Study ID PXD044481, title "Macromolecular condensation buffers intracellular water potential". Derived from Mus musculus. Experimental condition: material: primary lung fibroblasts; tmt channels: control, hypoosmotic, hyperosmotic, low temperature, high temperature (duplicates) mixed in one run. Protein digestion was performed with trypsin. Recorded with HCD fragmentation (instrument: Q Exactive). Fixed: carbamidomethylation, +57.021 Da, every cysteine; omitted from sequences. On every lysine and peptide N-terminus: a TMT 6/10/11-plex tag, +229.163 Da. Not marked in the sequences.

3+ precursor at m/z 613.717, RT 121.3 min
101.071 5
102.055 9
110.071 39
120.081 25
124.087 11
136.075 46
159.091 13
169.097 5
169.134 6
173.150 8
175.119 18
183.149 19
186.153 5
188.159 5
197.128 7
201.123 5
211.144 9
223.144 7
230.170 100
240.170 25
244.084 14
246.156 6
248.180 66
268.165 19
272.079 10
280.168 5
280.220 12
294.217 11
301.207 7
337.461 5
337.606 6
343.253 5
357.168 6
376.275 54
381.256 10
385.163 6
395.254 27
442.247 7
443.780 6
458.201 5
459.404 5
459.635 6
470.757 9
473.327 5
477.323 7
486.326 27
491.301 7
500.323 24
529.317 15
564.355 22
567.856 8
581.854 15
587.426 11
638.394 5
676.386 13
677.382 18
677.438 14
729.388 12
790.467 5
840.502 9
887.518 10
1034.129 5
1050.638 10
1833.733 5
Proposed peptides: {"KW(+15.99)PLYLSTK": 0.90}
Modifications: oxidation on W2; Calculated monoisotopic mass: 1838.1274 Da; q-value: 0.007; Measured neutral mass: 1838.129 Da; Order not fixed by the main ion series: none
Explained peaks: immonium Y = 136.075 | immonium W = 159.091 | whole tag = 230.170 | b1++ = 294.217 | y1 = 376.275 | b2++ = 395.254 | b3++ = 443.780 | y2 = 477.323 | b4++ = 500.323 | y3 = 564.355 | b5++ = 581.854 | b1 = 587.426 | b6++ = 638.394 | y4 = 677.438 | y5 = 840.502 | y7 = 1050.638